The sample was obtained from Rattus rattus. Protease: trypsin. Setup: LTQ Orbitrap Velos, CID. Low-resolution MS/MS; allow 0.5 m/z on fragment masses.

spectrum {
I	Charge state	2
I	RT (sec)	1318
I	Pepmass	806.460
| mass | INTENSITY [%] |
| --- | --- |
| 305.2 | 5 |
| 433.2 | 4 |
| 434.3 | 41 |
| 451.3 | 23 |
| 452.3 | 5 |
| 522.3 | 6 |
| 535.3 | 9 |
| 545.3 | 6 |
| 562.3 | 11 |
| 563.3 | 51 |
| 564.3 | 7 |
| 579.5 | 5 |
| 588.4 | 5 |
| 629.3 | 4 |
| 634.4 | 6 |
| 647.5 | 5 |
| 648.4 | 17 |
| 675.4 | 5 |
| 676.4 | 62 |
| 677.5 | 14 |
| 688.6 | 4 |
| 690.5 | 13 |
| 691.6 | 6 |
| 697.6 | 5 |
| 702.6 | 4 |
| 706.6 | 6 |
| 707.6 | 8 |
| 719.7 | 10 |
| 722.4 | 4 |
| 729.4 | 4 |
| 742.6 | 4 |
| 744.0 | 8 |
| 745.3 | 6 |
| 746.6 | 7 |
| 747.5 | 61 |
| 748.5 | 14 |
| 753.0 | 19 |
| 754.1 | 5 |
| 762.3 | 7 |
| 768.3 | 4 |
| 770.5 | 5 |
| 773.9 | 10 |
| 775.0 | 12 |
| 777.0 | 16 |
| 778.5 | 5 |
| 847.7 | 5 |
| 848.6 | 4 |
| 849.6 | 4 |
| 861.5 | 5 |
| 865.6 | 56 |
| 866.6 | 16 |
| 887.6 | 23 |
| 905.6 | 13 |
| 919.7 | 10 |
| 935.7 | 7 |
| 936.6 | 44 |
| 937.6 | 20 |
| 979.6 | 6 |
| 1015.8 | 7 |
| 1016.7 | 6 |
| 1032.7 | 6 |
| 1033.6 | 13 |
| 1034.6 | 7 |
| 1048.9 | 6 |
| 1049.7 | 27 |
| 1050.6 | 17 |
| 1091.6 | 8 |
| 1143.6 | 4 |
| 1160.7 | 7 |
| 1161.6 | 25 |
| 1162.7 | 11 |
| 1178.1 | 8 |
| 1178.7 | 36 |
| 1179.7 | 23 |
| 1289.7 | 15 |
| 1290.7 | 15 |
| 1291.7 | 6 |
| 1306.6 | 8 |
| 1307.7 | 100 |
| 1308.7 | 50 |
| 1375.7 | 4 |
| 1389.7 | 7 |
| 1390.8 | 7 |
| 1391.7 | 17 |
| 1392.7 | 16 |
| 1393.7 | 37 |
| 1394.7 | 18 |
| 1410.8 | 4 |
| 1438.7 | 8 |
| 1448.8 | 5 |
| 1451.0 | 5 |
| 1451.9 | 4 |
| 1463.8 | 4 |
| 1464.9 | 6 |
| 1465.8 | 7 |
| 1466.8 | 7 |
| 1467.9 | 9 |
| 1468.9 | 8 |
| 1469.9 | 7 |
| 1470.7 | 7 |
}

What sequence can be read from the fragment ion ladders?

The precursor at m/z 806.460, charge 2+, has a neutral mass of 1610.905 Da.

y ions in order from the C-terminus, measured from water plus a proton (19.018):
y1 451.3: +432.3 = K(+304.21)
y2 579.5: +128.2 = Q
y3 707.6: +128.1 = Q
y5 865.6: +158.0 = a gap that fits A + S, or G + T (order open)
y6 936.6: +71.0 = A
y7 1049.7: +113.1 = L/I
y8 1178.7: +129.0 = E
The last y ion falls 433.2 short of MH+, which corresponds to E with the terminal +304.21

Start at 1.007 (a proton) and follow the b series from the N-terminus:
b1 434.3: +433.3 = E with the terminal +304.21
b2 563.3: +129.0 = E
b3 676.4: +113.1 = L/I
b4 747.5: +71.1 = A
b6 905.6: +158.1 = a gap that fits A + S, or G + T (order open)
b7 1033.6: +128.0 = Q
b8 1161.6: +128.0 = Q
MH+ less water exceeds the last b ion by 432.3, corresponding to K(+304.21)

What the steps support is [+304.2054]-EELA[158.1]QQK[+304.2054]; they leave the rest open. Each L may be isoleucine.

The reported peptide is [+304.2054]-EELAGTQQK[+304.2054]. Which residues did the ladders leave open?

158.1 = GT (calculated 158.069)
Peptide mass: 1610.909 Da (calculated).

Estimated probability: 99%
Fragment assignments:
m/z 451.3: y1
m/z 579.5: y2
m/z 707.6: y3
m/z 865.6: y5
m/z 936.6: y6
m/z 1049.7: y7
m/z 1178.7: y8
m/z 434.3: b1
m/z 563.3: b2
m/z 676.4: b3
m/z 747.5: b4
m/z 905.6: b6
m/z 1033.6: b7
m/z 1161.6: b8
m/z 562.3: y2-NH3
m/z 690.5: y3-NH3
m/z 919.7: y6-NH3
m/z 1032.7: y7-NH3
m/z 1160.7: y8-H2O
m/z 545.3: b2-H2O
m/z 729.4: b4-H2O
m/z 887.6: b6-H2O
m/z 1143.6: b8-H2O
m/z 535.3: a2
m/z 648.4: a3
m/z 452.3: y1 isotope
m/z 564.3: b2 isotope
m/z 677.5: b3 isotope
m/z 691.6: y3-NH3 isotope
m/z 748.5: b4 isotope
m/z 866.6: y5 isotope
m/z 937.6: y6 isotope
m/z 1034.6: b7 isotope
m/z 1050.6: y7 isotope
m/z 1162.7: b8 isotope
m/z 1179.7: y8 isotope